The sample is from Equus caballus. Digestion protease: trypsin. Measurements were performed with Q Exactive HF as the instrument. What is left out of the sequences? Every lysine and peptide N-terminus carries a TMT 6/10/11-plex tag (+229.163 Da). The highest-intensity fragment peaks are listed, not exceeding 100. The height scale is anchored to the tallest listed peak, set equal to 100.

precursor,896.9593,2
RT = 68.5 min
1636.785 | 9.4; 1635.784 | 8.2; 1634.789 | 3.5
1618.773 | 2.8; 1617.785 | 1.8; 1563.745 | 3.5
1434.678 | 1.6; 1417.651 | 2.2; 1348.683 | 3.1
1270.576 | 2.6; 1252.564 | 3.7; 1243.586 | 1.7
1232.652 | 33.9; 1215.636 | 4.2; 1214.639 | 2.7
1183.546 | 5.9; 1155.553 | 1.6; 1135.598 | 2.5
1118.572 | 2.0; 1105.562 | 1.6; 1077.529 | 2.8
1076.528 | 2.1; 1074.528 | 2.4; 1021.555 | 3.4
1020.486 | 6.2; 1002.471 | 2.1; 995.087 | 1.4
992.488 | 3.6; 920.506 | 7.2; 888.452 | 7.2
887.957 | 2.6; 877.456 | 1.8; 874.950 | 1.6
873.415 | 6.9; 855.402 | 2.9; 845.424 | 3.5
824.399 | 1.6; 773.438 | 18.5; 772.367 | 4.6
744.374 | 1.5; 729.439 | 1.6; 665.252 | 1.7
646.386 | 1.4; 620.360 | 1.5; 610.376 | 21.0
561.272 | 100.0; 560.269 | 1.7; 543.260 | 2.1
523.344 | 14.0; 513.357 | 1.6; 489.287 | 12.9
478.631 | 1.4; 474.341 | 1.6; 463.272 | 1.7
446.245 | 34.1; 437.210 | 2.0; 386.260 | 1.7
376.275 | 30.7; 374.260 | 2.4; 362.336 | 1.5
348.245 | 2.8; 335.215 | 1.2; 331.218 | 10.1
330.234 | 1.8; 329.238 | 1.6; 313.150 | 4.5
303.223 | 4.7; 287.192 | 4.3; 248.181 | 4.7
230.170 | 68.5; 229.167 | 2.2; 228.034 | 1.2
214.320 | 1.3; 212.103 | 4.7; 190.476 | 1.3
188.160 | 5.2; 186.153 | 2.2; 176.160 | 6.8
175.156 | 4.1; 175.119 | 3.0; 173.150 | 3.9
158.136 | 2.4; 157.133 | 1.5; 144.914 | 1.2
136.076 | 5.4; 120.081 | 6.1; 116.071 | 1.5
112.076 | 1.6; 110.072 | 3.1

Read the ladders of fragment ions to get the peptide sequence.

Precursor neutral mass is 1791.904 Da (m/z 896.9593, charge state 2+).

y fragments, read from the C-terminus, starting with one water and one proton (19.018):
y1 376.275: +357.257 = K(+229.16)
y2 523.344: +147.069 = F
y3 610.376: +87.032 = S
y4 773.438: +163.062 = Y
y5 920.506: +147.068 = F
y6 1021.555: +101.049 = T
y7 1135.598: +114.043 = N
y8 1232.652: +97.054 = P
Remainder from the last y ion to MH+: 560.26 = an unassigned stretch

Beginning at a proton (1.007), read the b ions from the N-terminus:
b1 331.218: +330.211 = T with the terminal +229.16
b2 446.245: +115.027 = D
b3 561.272: +115.027 = D
b5 772.367: +211.095 = possibly N + P
b6 873.415: +101.048 = T
b7 1020.486: +147.071 = F
b8 1183.546: +163.060 = Y
b9 1270.576: +87.030 = S
b10 1417.651: +147.075 = F
Final b -> MH+ less water: 357.25 = K(+229.16)

For the matched peptide, TDDPNTFYSFK, the calculated mass is 1791.909 Da.

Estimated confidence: high
Ion assignments: immonium F at 120.081 | immonium Y at 136.076 | internal PN at 212.103 | cleaved tag at 230.170 | a1 at 303.223 | internal PNT at 313.150 | b1 at 331.218 | y1 at 376.275 | b2 at 446.245 | y2 at 523.344 | b3-H2O at 543.260 | b3 at 561.272 | y3 at 610.376 | a5 at 744.374 | b5 at 772.367 | y4 at 773.438 | a6 at 845.424 | b6-H2O at 855.402 | b6 at 873.415 | parent-H2O^2 at 887.957 | parent-NH3^2 at 888.452 | y5 at 920.506 | a7 at 992.488 | b7-H2O at 1002.471 | b7 at 1020.486 | y6 at 1021.555 | y7-NH3 at 1118.572 | y7 at 1135.598 | a8 at 1155.553 | b8 at 1183.546 | y8-H2O at 1214.639 | y8 at 1232.652 | b9-H2O at 1252.564 | b9 at 1270.576 | b10 at 1417.651